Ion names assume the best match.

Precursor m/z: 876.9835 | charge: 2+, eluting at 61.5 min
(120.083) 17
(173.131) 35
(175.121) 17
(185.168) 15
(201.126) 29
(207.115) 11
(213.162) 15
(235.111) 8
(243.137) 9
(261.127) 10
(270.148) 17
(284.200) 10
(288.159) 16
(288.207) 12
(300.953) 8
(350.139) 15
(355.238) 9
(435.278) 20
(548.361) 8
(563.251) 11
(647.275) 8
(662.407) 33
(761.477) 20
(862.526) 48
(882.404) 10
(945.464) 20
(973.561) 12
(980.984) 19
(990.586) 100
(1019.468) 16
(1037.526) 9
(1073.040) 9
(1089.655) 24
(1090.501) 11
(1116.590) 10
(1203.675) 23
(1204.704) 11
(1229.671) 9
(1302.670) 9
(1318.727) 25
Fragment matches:
175.121: y1
288.207: y2
435.278: y3
548.361: y4
662.407: y5
761.477: y6
862.526: y7
990.586: y8
1089.655: y9
1318.727: y11
201.126: b2
288.159: b3
973.561: y8-NH3
270.148: b3-H2O
647.275: b6-NH3
173.131: a2
207.115: internal SF-CO
235.111: internal SF
350.139: internal SFD
120.083: imm(F)
Assignment: SLSFDNVQTVNLFLR (firm)
Modifications: none
Calculated mass: 1751.9206 Da
Matched intensity: 66%
Backbone bonds with an ion: 12 of 14
Neutral mass: 1751.952 Da
Stretches of unproven order: S1-L2, D5-N6
Likely interfering peptide: IVAAMALAGSENSLVLAHAAYDETGR (3+), giving b2 213.162, b3 284.200, b4 355.238, y8 882.404, y9 1019.468, y10 1090.501

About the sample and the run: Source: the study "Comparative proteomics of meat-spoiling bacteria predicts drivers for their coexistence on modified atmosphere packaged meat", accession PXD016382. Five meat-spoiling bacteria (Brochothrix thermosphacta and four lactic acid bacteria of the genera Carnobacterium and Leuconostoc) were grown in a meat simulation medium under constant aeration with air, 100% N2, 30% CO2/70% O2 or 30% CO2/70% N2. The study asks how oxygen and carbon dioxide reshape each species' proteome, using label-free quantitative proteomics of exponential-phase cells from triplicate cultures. The digestion used trypsin. MS/MS on Q Exactive HF-X, fragmentation by HCD.